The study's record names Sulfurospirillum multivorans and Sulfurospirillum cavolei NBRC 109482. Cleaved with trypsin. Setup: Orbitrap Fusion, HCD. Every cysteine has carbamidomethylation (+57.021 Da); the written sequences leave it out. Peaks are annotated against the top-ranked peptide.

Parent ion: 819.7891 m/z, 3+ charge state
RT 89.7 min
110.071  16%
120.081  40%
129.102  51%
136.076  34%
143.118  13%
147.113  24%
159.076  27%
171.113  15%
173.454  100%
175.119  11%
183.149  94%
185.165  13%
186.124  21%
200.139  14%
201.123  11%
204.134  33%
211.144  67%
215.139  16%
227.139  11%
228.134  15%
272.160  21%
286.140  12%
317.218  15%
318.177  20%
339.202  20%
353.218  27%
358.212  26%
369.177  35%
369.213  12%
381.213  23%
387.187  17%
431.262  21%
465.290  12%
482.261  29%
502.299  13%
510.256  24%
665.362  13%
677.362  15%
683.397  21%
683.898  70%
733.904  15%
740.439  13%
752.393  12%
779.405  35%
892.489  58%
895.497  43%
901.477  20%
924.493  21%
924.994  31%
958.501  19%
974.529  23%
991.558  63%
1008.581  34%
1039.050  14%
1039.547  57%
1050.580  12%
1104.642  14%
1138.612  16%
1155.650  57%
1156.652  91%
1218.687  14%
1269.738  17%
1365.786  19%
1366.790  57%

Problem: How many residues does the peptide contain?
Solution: Number of residues: 23.

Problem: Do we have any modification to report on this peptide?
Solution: No, there is none to report.

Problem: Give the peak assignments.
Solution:
y1 +K	147.113
y3 +GN	318.177
y4 +L	431.262
y5 +A	502.299
y6 +Y	665.362
y7 +N	779.405
y8 +I	892.489
y9 +V	991.558
y10 +I	1104.642
y11 +N	1218.687
b8	901.477
b9 +G	958.501
b13(2+)	677.362
b14(2+) +I	733.904
y1-18	129.102
y9-17	974.529
internal PLQ	339.202
imm(Y)	136.076

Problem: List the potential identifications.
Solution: YDGKPLQVGPLANIVINYALGNK
Confidence: secure
Runners-up: n/a

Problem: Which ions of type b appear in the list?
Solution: b8, b9, b13 and b14.